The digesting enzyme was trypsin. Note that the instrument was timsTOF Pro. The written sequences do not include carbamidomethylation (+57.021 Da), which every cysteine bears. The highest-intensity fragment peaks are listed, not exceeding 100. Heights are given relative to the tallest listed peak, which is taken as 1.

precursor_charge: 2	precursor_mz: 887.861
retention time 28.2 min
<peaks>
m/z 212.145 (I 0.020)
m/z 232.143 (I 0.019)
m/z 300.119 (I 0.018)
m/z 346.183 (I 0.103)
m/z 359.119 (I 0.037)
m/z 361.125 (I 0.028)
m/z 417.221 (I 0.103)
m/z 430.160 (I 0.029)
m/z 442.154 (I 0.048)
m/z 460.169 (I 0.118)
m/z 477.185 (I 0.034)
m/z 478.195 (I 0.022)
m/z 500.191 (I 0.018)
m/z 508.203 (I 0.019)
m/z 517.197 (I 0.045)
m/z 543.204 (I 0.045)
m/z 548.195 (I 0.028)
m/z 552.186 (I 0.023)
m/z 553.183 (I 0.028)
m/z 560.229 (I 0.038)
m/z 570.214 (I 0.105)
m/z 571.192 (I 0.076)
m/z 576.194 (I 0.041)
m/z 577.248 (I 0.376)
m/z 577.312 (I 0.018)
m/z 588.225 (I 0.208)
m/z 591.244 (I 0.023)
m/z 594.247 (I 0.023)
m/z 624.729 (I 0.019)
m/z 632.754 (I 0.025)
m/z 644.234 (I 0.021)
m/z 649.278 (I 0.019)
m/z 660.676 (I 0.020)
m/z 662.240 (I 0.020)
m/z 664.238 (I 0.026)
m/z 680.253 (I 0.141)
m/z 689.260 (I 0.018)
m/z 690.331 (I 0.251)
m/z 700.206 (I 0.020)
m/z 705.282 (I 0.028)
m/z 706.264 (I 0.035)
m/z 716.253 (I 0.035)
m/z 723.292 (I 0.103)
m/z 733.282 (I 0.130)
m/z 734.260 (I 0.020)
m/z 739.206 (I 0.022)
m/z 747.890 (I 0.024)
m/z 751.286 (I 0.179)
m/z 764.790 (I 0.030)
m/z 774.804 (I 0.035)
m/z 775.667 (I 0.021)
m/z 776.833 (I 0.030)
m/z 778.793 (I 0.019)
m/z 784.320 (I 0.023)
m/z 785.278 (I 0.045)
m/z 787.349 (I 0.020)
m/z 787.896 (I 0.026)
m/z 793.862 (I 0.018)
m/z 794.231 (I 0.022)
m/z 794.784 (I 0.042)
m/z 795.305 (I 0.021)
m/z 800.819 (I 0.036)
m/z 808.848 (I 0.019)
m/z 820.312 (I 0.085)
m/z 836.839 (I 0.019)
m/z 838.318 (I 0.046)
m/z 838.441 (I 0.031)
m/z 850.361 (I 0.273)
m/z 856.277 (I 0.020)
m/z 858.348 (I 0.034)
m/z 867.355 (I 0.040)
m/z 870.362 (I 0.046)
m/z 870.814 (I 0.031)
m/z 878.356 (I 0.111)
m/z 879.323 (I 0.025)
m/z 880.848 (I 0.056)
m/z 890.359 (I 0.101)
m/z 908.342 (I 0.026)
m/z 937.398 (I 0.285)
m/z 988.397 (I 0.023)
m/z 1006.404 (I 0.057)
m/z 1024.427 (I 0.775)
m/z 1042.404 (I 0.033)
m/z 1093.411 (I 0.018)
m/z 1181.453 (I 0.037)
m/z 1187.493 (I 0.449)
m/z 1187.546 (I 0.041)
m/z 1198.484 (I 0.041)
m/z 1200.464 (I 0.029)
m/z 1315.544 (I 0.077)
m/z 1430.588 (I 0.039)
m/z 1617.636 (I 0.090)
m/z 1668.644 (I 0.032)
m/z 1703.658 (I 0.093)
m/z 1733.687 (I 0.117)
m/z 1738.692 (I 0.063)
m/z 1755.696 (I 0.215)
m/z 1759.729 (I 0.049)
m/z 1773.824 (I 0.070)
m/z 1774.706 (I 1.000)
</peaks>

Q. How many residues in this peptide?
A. The peptide has 16 residues.

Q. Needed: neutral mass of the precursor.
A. The neutral mass is 1773.707 Da, from (m/z − 1.00728) × 2.

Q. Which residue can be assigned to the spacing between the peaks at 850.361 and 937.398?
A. The spacing comes out at 87.037. That corresponds to serine (S), residue mass 87.032.

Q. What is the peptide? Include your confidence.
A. {"ASADDQYSSCLCANGR": 0.99}

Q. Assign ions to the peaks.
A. [(232.143, "y2"), (346.183, "y3"), (359.119, "DDQ internal"), (417.221, "y4"), (442.154, "b5-H2O"), (460.169, "b5"), (560.229, "y5-NH3"), (570.214, "b6-H2O"), (571.192, "b6-NH3"), (577.248, "y5"), (588.225, "b6"), (594.247, "y10++"), (649.278, "y11-H2O++"), (690.331, "y6"), (723.292, "a7"), (733.282, "b7-H2O"), (734.260, "b7-NH3"), (751.286, "b7"), (764.790, "y13-NH3++"), (820.312, "b8-H2O"), (838.318, "b8"), (850.361, "y7"), (908.342, "b9-NH3"), (937.398, "y8"), (1006.404, "y9-H2O"), (1024.427, "y9"), (1181.453, "b11-NH3"), (1187.493, "y10"), (1198.484, "b11"), (1315.544, "y11"), (1430.588, "y12"), (1703.658, "y15"), (1774.706, "p")]

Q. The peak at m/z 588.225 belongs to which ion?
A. m/z 588.225 is labelled b6, which refers to the first 6 residues (ASADDQ), charge 1+.

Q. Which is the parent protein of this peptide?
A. Alpha-2-macroglobulin-like isoform X2 (LOC109067848, A0A9Q9Y0I3, Cyprinus carpio), residues 833 to 848 (shared; other genes: 22).

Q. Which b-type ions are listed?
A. b5, b6, b7, b8 and b11.

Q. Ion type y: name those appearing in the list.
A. y2, y3, y4, y5, y6, y7, y8, y9, y10, y11, y12 and y15.